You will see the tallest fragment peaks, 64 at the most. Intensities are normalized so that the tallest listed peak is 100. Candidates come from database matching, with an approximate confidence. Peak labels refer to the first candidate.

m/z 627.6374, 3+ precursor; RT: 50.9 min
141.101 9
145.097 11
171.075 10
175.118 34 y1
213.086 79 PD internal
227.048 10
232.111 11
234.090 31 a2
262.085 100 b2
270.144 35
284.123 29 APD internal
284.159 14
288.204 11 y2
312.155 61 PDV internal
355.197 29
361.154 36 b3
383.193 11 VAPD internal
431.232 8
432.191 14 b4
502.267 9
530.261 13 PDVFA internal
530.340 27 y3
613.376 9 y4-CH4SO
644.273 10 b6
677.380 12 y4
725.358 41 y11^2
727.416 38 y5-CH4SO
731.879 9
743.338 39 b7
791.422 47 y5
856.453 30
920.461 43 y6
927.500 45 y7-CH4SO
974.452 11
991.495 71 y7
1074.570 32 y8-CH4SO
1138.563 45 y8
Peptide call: TC[Carbamidomethyl]VAPDVFAENM[Oxidation]K[GG]LR
Confidence: very high, 99%
Modifications: carbamidomethylation on C2, oxidation on M12 and a diglycine remnant of ubiquitin on K13
Molecular formula: C79H129N23O26S2
Mass error: -0.9 ppm
Intensity explained: 82%
Cleavages seen: 12 of 14
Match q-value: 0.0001
Protein: Hydroxymethylglutaryl-CoA synthase, cytoplasmic (Hmgcs1, Q8JZK9)
Residues: 416-430
Residues the ladder does not order: T1-C2, P5-D6

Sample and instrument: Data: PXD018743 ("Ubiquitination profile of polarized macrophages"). The biological source of the sample is Mus musculus. Protease used: trypsin. Fragmentation: HCD; instrument: Q Exactive.